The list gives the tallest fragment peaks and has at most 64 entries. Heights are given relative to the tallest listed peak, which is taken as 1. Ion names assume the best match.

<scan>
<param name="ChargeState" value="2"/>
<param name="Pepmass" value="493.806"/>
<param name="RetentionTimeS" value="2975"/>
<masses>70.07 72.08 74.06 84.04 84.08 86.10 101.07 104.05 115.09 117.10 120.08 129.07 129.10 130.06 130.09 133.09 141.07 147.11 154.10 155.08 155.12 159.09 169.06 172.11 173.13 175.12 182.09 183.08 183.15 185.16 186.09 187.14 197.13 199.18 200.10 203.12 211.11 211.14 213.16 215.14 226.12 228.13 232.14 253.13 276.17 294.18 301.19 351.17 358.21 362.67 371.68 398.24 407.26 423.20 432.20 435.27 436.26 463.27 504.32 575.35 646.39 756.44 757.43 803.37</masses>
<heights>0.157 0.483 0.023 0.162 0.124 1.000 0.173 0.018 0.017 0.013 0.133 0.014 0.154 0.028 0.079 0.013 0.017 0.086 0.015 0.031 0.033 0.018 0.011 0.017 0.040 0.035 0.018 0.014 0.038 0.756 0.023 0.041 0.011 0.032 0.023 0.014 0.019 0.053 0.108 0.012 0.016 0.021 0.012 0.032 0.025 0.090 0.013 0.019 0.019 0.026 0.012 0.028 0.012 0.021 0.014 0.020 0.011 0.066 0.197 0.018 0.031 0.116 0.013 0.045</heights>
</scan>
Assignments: 147.11 y1+ +K; 294.18 y2+ +F; 407.26 y3+ +L; 504.32 y4+ +P; 575.35 y5+ +A; 646.39 y6+ +A; 213.16 b2+ +LV; 129.10 y1-H2O+; 130.09 y1-NH3+; 276.17 y2-H2O+; 757.43 y7-NH3+; 185.16 a2+; 172.11 QA-CO internal; 183.15 PL-CO internal; 200.10 QA internal; 211.14 PL internal; 228.13 VQ internal; 358.21 PLF internal; 70.07 P immonium; 72.08 V immonium; 84.04 Q-NH3 immonium; 84.08 K-NH3 immonium; 86.10 L/I immonium; 101.07 Q immonium; 120.08 F immonium
Candidates: {"LVQAAPLFK": 0.99}
Mods: none | Chemical formula: C48H79N11O11 | Backbone bonds with an ion: 7 of 8 | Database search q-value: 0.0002 | Protein match: Glycosyl transferases group 1 family protein (BG04_3441, A0A0B6APW1) | Position in protein: 267-275 | Precursor neutral mass: 985.597 Da

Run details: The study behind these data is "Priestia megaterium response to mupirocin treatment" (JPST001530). The sample was sourced from Priestia megaterium NBRC 15308 = ATCC 14581. The sample: strain: NBRC 15308 (ATCC 14581). The proteins were cleaved with trypsin. Mass spectrometer: Q Exactive.